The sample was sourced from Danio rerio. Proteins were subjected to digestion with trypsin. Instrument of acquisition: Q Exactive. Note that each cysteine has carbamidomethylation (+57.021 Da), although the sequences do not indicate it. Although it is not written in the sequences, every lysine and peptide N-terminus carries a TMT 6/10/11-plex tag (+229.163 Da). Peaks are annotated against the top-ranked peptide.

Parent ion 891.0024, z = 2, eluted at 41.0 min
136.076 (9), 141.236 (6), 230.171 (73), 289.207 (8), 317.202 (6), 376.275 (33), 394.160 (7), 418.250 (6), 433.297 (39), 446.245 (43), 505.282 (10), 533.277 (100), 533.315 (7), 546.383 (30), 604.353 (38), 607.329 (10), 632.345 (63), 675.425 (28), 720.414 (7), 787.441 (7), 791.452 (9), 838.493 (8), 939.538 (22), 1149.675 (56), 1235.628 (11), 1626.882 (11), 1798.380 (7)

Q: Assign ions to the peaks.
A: {"136.076": "imm(Y)", "230.171": "tag ion", "289.207": "a1", "317.202": "b1", "376.275": "y1", "394.160": "int(TYE)", "418.250": "a2", "433.297": "y2", "446.245": "b2", "505.282": "a3", "533.277": "b3", "546.383": "y3", "604.353": "a4", "632.345": "b4", "675.425": "y4", "838.493": "y5", "939.538": "y6", "1149.675": "y8", "1235.628": "b9"}

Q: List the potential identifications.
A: SESVPLTYEIGK
Confidence: secure